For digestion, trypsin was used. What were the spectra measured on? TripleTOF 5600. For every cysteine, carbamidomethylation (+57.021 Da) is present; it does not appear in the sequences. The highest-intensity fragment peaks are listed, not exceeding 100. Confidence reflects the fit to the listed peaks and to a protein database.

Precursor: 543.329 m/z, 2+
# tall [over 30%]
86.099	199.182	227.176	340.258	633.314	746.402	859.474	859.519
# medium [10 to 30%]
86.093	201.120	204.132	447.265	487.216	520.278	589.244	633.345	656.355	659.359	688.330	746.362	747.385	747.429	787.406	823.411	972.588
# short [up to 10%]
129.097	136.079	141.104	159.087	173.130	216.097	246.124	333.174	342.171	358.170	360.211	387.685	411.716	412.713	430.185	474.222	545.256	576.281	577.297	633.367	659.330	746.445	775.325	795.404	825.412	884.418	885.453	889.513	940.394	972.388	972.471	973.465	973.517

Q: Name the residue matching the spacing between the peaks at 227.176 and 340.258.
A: The observed gap, 113.082, agrees with the residue mass of leucine or isoleucine (L/I), 113.084.

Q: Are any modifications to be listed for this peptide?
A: Modifications to report: none.

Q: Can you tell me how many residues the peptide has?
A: Number of residues: 11.

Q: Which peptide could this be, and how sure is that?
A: ILIIGESGVGK, almost certain, 99%

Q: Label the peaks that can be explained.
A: y7 = 633.314 | y8 = 746.402 | y9 = 859.474 | b2 = 227.176 | a2 = 199.182 | Imm-L/I = 86.099 | b3 = 340.258 | y2 = 204.132 | y10 = 972.588 | y5 = 447.265

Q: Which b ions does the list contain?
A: b2 and b3.

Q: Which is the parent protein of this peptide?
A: Ras-related protein Rab-18 (RAB18, Q9NP72), residues 11 to 21.

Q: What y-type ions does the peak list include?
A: y2, y5, y7, y8, y9 and y10.